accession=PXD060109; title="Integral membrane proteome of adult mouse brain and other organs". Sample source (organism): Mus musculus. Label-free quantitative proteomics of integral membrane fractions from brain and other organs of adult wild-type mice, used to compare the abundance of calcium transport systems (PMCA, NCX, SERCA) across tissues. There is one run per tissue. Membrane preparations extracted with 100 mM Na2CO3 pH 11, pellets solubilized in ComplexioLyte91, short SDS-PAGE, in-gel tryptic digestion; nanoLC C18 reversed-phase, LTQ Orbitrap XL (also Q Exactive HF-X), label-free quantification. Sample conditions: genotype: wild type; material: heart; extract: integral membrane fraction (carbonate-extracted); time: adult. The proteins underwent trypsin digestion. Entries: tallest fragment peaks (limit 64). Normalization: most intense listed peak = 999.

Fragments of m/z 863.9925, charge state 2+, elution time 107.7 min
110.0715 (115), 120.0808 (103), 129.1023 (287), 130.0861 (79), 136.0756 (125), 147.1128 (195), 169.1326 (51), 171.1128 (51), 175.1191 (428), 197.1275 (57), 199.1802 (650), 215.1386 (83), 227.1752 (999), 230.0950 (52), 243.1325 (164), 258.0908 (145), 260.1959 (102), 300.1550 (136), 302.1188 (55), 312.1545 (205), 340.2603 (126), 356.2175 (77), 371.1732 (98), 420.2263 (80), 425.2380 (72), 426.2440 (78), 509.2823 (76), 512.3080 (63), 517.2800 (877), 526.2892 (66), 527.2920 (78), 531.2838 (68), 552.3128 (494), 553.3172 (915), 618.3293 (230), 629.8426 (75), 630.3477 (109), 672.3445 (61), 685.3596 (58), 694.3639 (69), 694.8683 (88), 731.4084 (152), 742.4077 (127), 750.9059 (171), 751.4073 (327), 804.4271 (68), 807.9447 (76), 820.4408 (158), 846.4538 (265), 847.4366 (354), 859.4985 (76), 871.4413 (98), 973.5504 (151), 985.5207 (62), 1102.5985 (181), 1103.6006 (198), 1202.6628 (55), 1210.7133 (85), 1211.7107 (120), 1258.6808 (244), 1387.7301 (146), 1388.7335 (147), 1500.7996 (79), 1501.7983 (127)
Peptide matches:
- LLLEGVENKLTPC[+57.0215]LK - 99%
Theoretical neutral mass: 1725.9699 Da | Error: +0.3 ppm | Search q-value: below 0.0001 | Protein match: Long-chain-fatty-acid--CoA ligase 1 (Acsl1, P41216) | Residues: 209-223 | Organism: Mus musculus | Measured neutral mass: 1725.970 Da | Order taken from the database: G5-V6
Explained peaks: 129.1023: y1-H2O, 130.0861: y1-NH3, 147.1128: y1, 197.1275: internal LT-H2O, 199.1802: a2, 215.1386: internal LT, 227.1752: b2, 230.0950: internal PC[+57.0215]-CO, 243.1325: internal LE, 258.0908: internal PC[+57.0215], 260.1959: y2, 300.1550: internal LEG, 340.2603: b3, 356.2175: internal LLE, 371.1732: internal PC[+57.0215]L, 420.2263: y3, 517.2800: y4, 618.3293: y5, 629.8426: y11^2+, 630.3477: y11^2+ 13C, 685.3596: y12-H2O^2+, 694.3639: y12^2+, 694.8683: y12^2+ 13C, 731.4084: y6, 750.9059: y13^2+, 859.4985: y7, 973.5504: y8, 1102.5985: y9, 1103.6006: y9 13C, 1210.7133: b11, 1211.7107: b11 13C, 1258.6808: y11, 1387.7301: y12, 1388.7335: y12 13C, 1500.7996: y13, 1501.7983: y13 13C